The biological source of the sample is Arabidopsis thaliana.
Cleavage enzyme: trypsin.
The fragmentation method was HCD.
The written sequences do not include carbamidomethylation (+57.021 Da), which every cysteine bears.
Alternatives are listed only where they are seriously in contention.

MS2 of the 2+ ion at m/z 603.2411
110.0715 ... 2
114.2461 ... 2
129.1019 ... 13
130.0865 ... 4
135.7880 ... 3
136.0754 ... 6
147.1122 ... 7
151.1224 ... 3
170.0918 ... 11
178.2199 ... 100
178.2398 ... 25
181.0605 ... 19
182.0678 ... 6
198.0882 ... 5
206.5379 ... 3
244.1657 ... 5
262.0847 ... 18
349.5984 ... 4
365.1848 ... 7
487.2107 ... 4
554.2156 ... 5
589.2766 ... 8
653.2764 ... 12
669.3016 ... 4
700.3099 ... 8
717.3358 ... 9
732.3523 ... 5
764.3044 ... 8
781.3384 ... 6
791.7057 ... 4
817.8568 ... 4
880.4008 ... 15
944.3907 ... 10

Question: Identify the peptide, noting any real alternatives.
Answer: NM[Oxidation]YQCQM[Oxidation]AK
Confidence: 99%

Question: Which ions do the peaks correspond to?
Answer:
147.1122 y1+
365.1848 y3+
653.2764 y5+
781.3384 y6+
944.3907 y7+
262.0847 b2+
129.1019 y1-H2O+
130.0865 y1-NH3+
589.2766 y5-CH4SO+
717.3358 y6-CH4SO+
764.3044 y6-NH3+
880.4008 y7-CH4SO+
198.0882 b2-CH4SO+
136.0754 Imm-Y

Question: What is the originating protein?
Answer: DNA-directed RNA polymerase I subunit 2 (NRPA2, F4I366), residues 703 to 711 (other genes whose proteins hold it: 1).

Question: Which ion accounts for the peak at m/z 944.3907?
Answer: Peak m/z 944.3907 -> y7+: the last 7 residues (YQCQMAK), charge 1+.

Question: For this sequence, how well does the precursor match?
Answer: Expected m/z 603.2410; deviation +0.1 ppm.

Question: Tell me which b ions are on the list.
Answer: b2.